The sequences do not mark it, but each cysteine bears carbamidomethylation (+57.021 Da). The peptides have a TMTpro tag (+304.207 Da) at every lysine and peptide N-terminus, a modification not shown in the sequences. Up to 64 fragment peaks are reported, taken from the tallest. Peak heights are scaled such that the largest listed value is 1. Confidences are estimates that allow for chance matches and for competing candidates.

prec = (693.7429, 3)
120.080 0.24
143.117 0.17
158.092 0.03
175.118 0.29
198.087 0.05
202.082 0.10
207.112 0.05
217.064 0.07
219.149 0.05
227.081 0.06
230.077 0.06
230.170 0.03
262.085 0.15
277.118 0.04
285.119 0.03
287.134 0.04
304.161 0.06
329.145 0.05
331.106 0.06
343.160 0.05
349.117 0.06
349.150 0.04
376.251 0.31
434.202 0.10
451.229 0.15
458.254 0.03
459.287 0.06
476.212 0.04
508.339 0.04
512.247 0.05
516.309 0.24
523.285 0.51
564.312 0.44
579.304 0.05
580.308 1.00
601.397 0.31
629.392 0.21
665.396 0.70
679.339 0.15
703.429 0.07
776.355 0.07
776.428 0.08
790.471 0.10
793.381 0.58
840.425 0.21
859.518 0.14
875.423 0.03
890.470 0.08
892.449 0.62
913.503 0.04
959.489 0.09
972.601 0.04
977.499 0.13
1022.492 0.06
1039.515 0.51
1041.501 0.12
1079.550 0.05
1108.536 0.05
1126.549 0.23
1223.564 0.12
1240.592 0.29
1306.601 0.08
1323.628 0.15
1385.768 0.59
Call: VLADVGLLGM(+15.99)PNAGK
Conf.: 0.65
Measured neutral mass: 2078.207 Da
What each peak is: 859.518 b6, 977.499 y7-NH3, 790.471 y5, 703.429 b4, 508.339 y2, 972.601 b7

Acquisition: Cleaved with trypsin. Spectrometer: Orbitrap Exploris 480. Fragment peaks have been charge-reduced to 1+ wherever their charge could be determined.